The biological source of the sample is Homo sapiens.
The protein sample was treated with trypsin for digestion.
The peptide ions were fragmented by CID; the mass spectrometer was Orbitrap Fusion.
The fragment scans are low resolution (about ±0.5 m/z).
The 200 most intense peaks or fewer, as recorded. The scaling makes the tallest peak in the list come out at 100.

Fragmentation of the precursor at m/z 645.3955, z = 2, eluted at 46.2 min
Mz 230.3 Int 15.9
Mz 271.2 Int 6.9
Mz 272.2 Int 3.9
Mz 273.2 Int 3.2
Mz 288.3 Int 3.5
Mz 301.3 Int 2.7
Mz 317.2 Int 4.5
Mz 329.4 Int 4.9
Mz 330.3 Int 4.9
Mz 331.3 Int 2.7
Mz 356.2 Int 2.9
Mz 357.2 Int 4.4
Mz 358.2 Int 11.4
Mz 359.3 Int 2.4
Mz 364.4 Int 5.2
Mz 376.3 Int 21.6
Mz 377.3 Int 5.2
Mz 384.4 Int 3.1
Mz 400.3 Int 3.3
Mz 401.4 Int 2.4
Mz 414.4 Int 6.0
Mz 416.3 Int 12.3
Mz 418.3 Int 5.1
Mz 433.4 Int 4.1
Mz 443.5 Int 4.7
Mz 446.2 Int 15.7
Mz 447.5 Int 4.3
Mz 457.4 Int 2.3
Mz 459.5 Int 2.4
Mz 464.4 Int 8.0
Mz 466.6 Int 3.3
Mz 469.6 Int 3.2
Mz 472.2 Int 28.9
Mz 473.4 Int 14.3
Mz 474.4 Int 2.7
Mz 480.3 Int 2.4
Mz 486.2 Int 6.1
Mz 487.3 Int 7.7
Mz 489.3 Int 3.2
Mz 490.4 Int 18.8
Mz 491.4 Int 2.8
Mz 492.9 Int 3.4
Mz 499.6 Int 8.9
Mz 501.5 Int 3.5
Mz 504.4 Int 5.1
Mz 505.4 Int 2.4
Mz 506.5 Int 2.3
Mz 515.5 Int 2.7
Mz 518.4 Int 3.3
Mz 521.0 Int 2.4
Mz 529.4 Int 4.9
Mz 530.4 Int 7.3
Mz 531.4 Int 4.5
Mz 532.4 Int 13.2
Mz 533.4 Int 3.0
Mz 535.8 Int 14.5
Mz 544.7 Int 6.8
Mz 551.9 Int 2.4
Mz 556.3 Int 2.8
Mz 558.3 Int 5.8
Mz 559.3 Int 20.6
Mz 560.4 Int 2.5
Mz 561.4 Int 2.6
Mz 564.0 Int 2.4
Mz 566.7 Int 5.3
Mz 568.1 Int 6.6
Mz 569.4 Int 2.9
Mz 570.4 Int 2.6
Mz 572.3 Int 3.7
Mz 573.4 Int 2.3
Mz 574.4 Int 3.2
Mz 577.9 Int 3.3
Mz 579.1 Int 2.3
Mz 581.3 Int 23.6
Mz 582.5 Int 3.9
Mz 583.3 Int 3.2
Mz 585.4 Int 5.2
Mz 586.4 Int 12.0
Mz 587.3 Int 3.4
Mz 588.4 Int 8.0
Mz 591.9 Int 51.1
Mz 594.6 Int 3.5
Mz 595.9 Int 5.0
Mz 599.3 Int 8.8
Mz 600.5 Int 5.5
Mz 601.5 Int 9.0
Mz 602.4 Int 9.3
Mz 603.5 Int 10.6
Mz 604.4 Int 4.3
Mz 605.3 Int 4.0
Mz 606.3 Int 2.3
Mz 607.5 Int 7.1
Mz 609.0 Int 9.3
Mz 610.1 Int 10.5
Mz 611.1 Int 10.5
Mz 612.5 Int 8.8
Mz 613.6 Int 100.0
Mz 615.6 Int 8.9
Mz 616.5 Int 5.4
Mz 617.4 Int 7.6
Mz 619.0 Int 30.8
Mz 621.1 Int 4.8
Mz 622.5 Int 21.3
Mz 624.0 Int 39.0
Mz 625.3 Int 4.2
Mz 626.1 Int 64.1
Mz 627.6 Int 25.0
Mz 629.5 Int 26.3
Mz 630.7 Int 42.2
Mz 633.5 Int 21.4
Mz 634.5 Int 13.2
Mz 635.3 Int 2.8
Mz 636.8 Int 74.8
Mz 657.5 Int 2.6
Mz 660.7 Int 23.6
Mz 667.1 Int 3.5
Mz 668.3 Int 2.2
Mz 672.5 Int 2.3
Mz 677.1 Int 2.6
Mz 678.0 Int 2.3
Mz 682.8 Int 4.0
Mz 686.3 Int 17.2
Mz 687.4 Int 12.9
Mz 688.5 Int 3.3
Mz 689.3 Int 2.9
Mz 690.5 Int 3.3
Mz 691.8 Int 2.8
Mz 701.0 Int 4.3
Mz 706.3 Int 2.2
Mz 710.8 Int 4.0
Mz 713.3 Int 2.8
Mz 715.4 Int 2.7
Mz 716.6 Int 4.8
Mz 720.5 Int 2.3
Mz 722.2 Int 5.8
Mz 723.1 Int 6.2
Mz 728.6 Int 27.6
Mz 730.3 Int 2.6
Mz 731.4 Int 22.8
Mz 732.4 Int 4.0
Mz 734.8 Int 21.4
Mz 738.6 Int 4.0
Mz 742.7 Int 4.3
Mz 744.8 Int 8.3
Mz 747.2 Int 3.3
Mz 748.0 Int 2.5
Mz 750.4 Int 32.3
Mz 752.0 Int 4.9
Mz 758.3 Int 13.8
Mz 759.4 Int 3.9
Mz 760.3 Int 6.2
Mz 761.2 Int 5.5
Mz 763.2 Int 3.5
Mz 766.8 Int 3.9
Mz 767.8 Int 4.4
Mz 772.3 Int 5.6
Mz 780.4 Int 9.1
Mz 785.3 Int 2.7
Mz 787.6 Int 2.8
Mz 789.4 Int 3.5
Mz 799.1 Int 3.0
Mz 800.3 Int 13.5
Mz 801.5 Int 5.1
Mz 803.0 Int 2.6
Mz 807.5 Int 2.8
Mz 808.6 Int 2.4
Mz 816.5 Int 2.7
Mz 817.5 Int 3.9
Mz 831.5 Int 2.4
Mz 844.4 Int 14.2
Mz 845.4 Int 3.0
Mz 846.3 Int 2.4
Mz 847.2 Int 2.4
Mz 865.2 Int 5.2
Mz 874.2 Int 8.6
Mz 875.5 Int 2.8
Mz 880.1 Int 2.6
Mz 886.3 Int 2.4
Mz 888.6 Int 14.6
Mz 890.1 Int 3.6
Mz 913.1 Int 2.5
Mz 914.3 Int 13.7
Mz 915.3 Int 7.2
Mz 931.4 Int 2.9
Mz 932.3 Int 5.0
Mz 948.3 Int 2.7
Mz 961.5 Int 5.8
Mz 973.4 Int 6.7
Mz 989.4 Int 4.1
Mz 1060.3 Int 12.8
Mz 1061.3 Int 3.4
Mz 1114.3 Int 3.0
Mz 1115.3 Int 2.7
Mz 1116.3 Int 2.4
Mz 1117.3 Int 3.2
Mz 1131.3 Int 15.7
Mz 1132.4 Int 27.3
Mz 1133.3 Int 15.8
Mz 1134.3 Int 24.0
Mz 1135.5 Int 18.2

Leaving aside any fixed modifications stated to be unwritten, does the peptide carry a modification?
Yes: a TMT 6/10/11-plex tag on the N-terminus and a TMT 6/10/11-plex tag on K8.

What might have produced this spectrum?
(+229.16)-SELAGLNK(+229.16) (0.99)

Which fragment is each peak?
* 317.2 = b1
* 358.2 = y1-H2O
* 376.3 = y1
* 377.3 = y1 isotope
* 418.3 = a2
* 446.2 = b2
* 490.4 = y2
* 491.4 = y2 isotope
* 559.3 = b3
* 560.4 = b3 isotope
* 586.4 = y3-NH3
* 587.3 = y3-NH3 isotope
* 603.5 = y3
* 604.4 = y3 isotope
* 612.5 = b4-H2O
* 630.7 = b4
* 636.8 = precursor-H2O++
* 731.4 = y5
* 732.4 = y5 isotope
* 800.3 = b6
* 801.5 = b6 isotope
* 844.4 = y6
* 845.4 = y6 isotope

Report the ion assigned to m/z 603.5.
m/z 603.5 is identified as y3, representing the last 3 residues (LNK), charge 1+.